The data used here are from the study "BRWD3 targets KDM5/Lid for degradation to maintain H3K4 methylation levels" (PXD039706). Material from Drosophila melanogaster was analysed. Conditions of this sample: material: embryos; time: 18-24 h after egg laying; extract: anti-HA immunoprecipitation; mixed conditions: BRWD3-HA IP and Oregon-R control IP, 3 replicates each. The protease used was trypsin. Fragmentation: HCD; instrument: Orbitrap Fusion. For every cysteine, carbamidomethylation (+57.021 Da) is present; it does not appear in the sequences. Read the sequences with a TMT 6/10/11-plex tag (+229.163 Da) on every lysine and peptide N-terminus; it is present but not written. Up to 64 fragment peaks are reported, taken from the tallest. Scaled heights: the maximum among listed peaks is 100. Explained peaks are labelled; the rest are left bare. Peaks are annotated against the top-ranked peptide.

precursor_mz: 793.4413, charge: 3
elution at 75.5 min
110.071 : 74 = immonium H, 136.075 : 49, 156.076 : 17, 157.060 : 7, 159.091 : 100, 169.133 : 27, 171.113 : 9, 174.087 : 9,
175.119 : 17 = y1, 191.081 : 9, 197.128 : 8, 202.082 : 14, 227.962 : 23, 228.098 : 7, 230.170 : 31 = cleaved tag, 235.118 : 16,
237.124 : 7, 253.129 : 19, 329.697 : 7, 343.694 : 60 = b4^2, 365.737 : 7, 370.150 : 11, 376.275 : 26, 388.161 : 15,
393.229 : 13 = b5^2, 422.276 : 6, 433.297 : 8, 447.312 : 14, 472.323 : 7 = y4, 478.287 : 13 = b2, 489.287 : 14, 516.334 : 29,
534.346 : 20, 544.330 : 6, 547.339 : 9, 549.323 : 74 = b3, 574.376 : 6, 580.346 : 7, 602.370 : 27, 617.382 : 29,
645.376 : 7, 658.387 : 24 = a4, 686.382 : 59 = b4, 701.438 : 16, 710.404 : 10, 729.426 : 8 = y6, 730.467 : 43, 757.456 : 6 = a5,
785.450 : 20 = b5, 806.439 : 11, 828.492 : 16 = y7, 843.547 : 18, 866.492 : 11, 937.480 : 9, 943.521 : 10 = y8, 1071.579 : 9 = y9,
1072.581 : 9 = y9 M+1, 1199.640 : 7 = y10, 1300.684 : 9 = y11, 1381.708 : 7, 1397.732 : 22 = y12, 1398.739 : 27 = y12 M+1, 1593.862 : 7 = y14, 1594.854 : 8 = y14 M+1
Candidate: FTAHVPVPTQQDVQEALLR
Est. probability: 99%
Modifications: only the fixed ones
Theoretical neutral mass: 2377.2957 Da
Precursor mass error: +2.7 ppm
Matched intensity: 43%
Bonds covered: 13 of 18
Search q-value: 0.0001
Organism: Drosophila melanogaster
Residues the ladder does not order: F1-T2, P6-V7, Q14-E15, A16-L18